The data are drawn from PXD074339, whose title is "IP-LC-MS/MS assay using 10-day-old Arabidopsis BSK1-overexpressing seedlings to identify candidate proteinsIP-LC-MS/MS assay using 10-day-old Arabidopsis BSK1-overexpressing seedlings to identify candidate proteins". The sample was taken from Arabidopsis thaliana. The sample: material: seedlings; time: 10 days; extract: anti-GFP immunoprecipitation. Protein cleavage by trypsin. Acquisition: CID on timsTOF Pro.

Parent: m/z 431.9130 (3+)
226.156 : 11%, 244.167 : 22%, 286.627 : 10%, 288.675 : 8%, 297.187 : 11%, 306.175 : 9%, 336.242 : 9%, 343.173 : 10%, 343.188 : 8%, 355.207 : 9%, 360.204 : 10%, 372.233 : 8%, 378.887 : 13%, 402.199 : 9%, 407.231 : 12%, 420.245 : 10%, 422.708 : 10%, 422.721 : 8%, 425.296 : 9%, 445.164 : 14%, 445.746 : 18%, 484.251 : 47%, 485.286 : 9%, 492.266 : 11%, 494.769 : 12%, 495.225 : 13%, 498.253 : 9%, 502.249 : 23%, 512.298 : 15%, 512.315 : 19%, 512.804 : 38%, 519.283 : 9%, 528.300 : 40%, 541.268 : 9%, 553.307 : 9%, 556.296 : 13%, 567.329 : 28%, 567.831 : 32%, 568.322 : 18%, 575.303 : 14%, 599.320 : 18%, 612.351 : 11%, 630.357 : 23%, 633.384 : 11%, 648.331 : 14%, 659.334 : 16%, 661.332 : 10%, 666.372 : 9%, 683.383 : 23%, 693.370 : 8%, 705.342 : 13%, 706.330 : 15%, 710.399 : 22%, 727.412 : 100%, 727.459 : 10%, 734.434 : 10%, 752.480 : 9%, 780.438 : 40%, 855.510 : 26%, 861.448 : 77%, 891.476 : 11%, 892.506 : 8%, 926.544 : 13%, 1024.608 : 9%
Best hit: AAQPAKPKEEPK
Confidence: 0.99
Modified residues: none
Elemental formula: C57H96N16O18
Theoretical neutral mass: 1292.7089 Da
Error: +6.4 ppm
Share of listed intensity explained: 30%
Cleavages seen: 7 of 11
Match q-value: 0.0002
Neutral mass: 1292.717 Da
Fragment ions: 226.156 -> y2-H2O, 244.167 -> y2, 355.207 -> y3-H2O, 484.251 -> y4-H2O, 502.249 -> y4, 512.298 -> y9(2+), 567.329 -> b6, 612.351 -> y5-H2O, 630.357 -> y5, 727.412 -> y6, 855.510 -> y7, 926.544 -> y8